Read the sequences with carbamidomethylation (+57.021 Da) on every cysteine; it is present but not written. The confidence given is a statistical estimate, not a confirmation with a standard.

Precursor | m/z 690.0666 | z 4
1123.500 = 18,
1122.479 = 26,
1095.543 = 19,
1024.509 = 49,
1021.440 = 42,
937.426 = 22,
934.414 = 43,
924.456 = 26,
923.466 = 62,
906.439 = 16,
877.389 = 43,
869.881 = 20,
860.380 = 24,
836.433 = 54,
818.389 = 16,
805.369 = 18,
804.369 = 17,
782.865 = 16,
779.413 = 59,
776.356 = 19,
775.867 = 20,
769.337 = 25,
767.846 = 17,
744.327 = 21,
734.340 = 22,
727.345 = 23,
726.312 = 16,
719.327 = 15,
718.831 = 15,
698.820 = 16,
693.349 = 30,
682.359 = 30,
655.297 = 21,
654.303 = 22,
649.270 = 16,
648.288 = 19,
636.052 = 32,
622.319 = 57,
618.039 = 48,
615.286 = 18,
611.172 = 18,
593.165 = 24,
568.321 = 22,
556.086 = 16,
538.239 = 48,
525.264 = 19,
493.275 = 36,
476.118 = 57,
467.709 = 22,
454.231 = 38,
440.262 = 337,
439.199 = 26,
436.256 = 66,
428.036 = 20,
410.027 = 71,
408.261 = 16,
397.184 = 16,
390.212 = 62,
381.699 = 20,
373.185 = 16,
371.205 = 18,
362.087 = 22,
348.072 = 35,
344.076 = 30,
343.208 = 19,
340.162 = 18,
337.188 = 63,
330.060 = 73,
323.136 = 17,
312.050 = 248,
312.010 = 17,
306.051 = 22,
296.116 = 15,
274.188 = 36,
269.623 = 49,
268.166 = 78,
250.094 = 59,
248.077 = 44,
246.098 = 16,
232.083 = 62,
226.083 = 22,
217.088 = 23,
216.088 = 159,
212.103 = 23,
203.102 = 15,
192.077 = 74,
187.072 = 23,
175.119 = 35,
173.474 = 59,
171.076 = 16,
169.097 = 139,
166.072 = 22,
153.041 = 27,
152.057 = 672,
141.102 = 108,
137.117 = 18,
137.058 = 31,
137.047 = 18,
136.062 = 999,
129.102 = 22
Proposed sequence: PAPAVGEAEDKENQQATSGPNQPS(+79.97)VR, 0.99
Molecular formula: C110H178N35O46P
Monoisotopic mass: 2756.2403 Da
Intensity explained: 35%
Bonds covered: 16 of 25
Organism: Homo sapiens
Ion assignments:
  440.262 y4-H3PO4
  169.097 b2
  141.102 a2
  268.166 int(PAV)
  436.256 b5
  337.188 b4
  923.466 y9-H3PO4
  390.212 y7-H3PO4++
  779.413 y7-H3PO4
  622.319 b7
  836.433 y8-H3PO4
  1024.509 y10-H3PO4
  269.623 y4++
  538.239 y4
  877.389 y7
  934.414 y8
  1021.440 y9
  454.231 int(PAVGE)
  493.275 b6
  274.188 y2
  175.119 y1
  693.349 b8
  682.359 y6-H3PO4
  439.199 y7++
  1122.479 y10
  924.456 y9-H3PO4 isotope
  467.709 y8++
  568.321 y5-H3PO4
  937.426 b10
  343.208 y3-H3PO4
  1095.543 y11-H3PO4
  648.288 y5-H2O
  525.264 int(PAVGEA)
  1123.500 y10 isotope
  340.162 int(PNQ)
  818.389 b16++
  397.184 int(GPNQ)
  782.865 b15++
  649.270 y5-NH3
  408.261 a5
  719.327 b14++ isotope
  718.831 b14++

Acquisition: Species: Homo sapiens. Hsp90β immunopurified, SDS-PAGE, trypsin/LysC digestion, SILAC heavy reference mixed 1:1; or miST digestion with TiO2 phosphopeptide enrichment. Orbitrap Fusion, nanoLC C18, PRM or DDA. Acquisition was done on Orbitrap Fusion.